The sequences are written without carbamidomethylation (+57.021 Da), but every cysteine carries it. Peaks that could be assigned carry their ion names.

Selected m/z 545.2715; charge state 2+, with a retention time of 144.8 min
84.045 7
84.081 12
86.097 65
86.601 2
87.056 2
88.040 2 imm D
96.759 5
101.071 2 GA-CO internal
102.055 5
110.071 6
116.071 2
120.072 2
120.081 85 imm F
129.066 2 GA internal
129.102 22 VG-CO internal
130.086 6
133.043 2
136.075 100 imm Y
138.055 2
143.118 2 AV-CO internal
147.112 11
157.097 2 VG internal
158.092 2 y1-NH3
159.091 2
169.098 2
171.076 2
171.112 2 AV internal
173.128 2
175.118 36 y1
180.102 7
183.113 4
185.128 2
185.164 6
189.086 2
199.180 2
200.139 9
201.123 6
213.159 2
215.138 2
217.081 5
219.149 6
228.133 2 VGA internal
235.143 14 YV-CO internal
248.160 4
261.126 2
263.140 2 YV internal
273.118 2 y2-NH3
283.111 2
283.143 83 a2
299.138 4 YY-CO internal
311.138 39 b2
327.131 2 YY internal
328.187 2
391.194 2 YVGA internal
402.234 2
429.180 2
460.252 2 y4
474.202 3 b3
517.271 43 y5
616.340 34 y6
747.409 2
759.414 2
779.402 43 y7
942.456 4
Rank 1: FYYVGAVDR
Match confidence: very strong, 99%
Mods: none
Calculated mass: 1088.5291 Da
Precursor mass error: -0.6 ppm
Stretches of unproven order: F1-Y2, A6-D8

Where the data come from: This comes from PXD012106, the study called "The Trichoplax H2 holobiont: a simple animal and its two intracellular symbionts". Organism of origin: Trichoplax sp. H2. Sample details: material: whole animals. Digestion of the proteins employed trypsin. Fragment spectra were generated by HCD and measured on Q Exactive.